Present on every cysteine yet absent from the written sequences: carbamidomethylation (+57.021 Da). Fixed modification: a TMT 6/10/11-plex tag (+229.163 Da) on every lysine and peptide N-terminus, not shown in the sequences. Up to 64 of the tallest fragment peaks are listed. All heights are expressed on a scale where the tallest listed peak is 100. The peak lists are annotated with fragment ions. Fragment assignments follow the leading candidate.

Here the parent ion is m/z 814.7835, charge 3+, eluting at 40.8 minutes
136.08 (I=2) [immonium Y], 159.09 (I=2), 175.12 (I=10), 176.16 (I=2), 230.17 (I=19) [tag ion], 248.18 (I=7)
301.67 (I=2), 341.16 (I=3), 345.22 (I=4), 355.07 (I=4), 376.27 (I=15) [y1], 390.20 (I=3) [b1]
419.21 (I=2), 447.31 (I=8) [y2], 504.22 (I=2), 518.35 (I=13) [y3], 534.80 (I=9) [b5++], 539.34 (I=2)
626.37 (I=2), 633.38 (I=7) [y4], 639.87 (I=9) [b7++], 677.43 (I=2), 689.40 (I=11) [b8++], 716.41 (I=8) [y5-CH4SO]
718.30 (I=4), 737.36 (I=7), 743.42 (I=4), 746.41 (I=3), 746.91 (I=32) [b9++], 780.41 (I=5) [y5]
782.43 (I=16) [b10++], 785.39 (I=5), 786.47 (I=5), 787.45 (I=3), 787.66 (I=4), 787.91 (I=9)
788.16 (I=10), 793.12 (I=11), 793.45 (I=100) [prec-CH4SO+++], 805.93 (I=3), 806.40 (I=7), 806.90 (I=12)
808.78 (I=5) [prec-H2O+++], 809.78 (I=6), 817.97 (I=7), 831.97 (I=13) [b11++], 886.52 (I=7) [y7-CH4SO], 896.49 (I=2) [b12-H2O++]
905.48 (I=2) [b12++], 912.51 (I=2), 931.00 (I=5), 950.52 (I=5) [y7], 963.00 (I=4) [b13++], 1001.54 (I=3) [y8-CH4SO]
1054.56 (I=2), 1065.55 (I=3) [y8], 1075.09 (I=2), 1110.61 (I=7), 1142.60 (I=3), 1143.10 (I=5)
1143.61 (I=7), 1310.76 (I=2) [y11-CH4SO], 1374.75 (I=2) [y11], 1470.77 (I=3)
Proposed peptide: CTGYKPLVDAVM[Oxidation]DAAK - firm
Calculated monoisotopic mass: 2441.3267 Da
Observed mass: 2441.329 Da

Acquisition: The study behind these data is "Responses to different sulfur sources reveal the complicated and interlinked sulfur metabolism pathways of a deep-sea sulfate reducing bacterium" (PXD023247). Species sampled: Oceanidesulfovibrio marinus. The sample: run type: fraction series; strain: CS1; material: cells. The protease used was trypsin. MS2 spectra: HCD, acquired on Q Exactive Plus.